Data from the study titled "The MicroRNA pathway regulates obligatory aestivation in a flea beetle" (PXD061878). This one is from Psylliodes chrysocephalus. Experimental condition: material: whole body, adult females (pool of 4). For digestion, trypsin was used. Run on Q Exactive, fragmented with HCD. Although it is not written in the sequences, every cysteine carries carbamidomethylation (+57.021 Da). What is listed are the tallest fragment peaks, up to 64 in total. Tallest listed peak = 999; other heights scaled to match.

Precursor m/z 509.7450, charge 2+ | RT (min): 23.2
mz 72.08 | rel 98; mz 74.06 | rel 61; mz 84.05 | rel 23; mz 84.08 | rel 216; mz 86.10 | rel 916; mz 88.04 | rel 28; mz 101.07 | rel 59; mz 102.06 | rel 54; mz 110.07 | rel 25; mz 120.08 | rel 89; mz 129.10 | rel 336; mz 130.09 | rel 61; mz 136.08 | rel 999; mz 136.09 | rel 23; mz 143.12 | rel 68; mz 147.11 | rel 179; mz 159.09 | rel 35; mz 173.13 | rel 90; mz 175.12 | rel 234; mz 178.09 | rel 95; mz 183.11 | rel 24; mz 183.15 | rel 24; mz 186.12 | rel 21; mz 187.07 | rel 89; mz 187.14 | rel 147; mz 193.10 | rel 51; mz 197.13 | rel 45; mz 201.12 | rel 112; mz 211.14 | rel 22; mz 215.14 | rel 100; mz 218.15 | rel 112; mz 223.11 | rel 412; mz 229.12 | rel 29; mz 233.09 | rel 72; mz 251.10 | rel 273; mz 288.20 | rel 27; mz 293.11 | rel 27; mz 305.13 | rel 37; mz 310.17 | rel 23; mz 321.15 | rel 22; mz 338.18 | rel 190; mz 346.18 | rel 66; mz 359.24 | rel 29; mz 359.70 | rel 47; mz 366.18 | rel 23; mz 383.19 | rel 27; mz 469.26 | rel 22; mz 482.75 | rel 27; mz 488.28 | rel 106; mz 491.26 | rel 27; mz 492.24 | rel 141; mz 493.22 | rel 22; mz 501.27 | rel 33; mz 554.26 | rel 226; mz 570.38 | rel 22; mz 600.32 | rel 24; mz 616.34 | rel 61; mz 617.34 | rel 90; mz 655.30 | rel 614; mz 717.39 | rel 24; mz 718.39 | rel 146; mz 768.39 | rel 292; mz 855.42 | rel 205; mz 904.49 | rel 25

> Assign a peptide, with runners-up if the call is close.
YSITSEYR
P(correct): 99%
Lower-ranked matches: nothing close

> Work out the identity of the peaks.
74.06	immonium T
84.05	immonium E-18
86.10	immonium L/I
102.06	immonium E
136.08	immonium Y
173.13	internal SI-28
175.12	y1
183.11	internal SI-18
187.14	internal IT-28
197.13	internal IT-18
201.12	internal SI
215.14	internal IT
223.11	a2
233.09	b2-18
251.10	b2
293.11	internal EY
321.15	y2-17
338.18	y2
346.18	b3-18
554.26	y4
655.30	y5
768.39	y6
855.42	y7
Likely interfering peptide: EGLTQEALR/2 at m/z 508.77, with b2 187.07, y2 288.20, y3 359.24, y4 488.28, y5 616.34, y6 717.39